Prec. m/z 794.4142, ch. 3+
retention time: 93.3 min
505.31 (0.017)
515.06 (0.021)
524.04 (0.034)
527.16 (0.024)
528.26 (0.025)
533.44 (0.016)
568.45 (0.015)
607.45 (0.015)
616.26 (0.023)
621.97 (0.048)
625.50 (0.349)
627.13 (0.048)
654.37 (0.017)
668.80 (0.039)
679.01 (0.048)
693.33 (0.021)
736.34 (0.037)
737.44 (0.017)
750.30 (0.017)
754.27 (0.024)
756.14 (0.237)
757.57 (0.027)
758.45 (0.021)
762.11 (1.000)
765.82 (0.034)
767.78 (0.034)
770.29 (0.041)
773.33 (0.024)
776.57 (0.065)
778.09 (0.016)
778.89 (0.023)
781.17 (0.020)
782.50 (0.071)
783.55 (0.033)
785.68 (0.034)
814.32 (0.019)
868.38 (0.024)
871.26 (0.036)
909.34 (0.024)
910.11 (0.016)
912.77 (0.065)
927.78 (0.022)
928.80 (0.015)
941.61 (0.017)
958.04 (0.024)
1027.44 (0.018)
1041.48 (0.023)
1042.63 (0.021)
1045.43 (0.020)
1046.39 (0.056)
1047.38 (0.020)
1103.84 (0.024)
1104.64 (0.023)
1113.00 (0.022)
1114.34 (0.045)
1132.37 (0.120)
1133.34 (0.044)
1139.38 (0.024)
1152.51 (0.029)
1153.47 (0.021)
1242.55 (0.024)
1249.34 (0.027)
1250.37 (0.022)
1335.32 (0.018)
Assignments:
527.16 → y5
625.50 → y12^2
627.13 → b5
668.80 → y13^2
754.27 → y7
756.14 → b6
1103.84 → b21^2
1114.34 → b10-H2O
1132.37 → b10
1133.34 → b10 M+1
1152.51 → y11
1153.47 → y11 M+1
1249.34 → y12
1250.37 → y12 M+1
Best candidate: [TMT6plex]-LGGAVEDSSSPPSTLNLSGAHR, 0.99
Mods: a TMT 6/10/11-plex tag on the N-terminus; Elemental formula: C97[13C]4H166N29[15N]O36; Theoretical neutral mass: 2380.2186 Da; Error: +0.9 ppm; Share of listed intensity explained: 31%; Bond coverage: 8 of 21; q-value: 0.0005; Protein's organism: Mus musculus; Observed mass: 2380.221 Da

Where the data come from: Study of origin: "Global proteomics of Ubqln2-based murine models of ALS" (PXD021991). Organisms in this study: Homo sapiens and Mus musculus. The protease used was trypsin. The method of fragmentation was CID. Low-resolution MS/MS; allow 0.5 m/z on fragment masses.